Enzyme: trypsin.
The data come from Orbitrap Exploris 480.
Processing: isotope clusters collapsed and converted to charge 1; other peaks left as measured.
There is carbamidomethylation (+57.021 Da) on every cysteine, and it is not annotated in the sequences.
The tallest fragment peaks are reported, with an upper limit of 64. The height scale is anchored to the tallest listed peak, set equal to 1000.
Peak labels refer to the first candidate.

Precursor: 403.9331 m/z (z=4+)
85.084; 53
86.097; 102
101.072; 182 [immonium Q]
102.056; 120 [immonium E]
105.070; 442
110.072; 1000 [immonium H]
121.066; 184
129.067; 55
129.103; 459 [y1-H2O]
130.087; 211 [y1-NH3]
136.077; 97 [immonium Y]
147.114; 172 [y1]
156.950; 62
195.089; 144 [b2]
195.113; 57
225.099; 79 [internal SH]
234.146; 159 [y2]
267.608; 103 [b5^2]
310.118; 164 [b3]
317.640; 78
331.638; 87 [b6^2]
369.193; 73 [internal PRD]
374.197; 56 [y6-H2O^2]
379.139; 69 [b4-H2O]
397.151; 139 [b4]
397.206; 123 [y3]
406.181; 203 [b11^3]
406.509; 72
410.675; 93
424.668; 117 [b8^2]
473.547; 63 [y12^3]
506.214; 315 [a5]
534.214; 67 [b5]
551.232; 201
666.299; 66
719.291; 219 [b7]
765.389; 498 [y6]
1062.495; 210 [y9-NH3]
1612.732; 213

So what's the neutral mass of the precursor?
Result 1611.703 Da; calc: (m/z − 1.00728) × 4.

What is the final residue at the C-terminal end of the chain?
Lysine (K).

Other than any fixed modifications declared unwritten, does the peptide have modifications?
Yes (deamidation on N3).

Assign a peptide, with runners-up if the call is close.
HGN[+0.9840]SHQGEPRDYSK
Reliability: firm, 98%